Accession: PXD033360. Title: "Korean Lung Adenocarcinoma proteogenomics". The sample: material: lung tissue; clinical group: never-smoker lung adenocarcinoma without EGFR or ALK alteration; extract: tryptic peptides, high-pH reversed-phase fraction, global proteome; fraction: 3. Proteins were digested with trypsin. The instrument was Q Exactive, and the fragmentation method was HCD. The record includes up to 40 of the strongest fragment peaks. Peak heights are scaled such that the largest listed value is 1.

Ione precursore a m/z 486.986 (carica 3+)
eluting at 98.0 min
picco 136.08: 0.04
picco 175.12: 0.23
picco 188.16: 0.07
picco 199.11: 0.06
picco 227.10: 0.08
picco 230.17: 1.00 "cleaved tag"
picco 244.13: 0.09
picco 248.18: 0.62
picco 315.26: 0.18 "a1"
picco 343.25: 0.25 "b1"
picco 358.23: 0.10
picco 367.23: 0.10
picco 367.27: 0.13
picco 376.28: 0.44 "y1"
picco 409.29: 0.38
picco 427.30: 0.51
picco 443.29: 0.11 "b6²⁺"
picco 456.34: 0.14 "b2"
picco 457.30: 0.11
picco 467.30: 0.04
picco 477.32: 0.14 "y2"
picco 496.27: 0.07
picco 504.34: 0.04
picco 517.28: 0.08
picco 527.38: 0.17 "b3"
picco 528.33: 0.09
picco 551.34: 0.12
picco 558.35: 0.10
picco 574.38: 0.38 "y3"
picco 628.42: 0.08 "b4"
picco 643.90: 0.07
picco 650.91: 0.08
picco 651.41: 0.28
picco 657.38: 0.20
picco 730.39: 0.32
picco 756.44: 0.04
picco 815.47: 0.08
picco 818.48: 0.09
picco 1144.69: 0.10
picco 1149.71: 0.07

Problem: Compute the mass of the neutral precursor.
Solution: The m/z less the proton mass (1.00728), all multiplied by 3, is 1457.936 Da.

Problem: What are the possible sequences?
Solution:
  [TMT6plex]-ILATTRPTK[TMT6plex], high, 99%

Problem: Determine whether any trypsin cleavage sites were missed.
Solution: No site was missed.

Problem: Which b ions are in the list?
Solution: b1, b2, b3, b4 and b6.

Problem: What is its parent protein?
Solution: Protein NDNF (NDNF, Q8TB73), residues 433 to 441.

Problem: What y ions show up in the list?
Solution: y1, y2 and y3.